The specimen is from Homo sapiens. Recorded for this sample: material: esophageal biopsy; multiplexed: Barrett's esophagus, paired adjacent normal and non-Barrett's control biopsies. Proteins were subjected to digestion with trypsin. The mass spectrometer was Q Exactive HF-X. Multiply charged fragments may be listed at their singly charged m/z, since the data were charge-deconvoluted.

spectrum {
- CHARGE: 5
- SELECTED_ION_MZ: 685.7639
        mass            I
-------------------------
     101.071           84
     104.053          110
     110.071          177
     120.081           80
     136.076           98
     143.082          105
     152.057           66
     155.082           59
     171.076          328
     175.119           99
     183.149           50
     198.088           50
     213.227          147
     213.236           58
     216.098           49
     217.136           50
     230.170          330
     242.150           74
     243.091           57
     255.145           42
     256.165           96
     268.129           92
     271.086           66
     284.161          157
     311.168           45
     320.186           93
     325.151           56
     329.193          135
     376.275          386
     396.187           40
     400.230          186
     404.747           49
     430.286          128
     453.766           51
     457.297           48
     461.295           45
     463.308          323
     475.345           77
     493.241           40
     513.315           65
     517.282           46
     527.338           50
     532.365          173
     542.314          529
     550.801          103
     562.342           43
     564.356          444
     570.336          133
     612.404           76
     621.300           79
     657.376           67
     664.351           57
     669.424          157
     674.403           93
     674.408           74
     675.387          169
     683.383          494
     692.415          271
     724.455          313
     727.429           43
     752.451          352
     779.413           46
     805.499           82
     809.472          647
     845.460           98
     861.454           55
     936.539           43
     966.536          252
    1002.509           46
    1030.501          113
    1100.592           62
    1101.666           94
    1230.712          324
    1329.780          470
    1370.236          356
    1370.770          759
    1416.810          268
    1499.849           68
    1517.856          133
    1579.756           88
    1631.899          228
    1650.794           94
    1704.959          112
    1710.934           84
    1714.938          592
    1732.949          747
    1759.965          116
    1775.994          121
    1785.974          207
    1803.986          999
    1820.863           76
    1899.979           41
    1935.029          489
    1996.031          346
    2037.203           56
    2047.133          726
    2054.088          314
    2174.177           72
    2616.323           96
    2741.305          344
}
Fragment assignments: none
Suggested sequence: unidentified
Measured neutral mass: 3423.783 Da